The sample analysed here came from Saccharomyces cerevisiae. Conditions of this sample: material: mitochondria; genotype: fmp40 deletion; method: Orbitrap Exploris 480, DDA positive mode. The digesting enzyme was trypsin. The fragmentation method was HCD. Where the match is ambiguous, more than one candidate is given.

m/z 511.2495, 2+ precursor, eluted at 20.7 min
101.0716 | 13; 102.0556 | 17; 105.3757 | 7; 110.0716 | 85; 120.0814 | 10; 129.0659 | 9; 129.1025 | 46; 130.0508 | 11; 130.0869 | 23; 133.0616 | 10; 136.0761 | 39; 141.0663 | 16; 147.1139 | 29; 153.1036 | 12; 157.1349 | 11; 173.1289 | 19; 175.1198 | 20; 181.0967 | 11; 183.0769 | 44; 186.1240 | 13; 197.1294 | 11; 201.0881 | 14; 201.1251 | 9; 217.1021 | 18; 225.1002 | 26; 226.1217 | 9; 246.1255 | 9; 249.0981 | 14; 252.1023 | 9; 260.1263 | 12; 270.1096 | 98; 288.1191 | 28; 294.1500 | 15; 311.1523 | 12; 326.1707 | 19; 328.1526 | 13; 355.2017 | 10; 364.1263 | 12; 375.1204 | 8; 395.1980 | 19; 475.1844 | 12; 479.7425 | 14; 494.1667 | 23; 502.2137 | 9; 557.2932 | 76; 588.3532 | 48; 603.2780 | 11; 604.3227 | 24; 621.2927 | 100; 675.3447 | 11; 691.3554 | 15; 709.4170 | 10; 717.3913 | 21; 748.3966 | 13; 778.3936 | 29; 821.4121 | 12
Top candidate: [Acetyl]-SASIPETM[Oxidation]K
Posterior probability: 99%
Lower-ranked matches: n/a
Modifications: acetylation on the N-terminus and oxidation on M8
Chemical formula: C42H72N10O17S
Mass error: +4.6 ppm
Explained intensity: 47%
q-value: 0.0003
Source protein: Uncharacterized protein YNL134C (YNL134C, P53912)
Protein's organism: Saccharomyces cerevisiae
Neutral mass: 1020.484 Da
Annotation: 102.0556 (a1), 129.1025 (y1-H2O), 130.0508 (b1), 130.0869 (y1-NH3), 147.1139 (y1), 183.0769 (b2-H2O), 201.0881 (b2), 260.1263 (a3), 270.1096 (b3-H2O), 288.1191 (b3), 294.1500 (y2), 311.1523 (y5²⁺), 328.1526 (PET internal), 395.1980 (y3), 557.2932 (y5-CH4SO), 603.2780 (y5-H2O), 621.2927 (y5), 821.4121 (y7)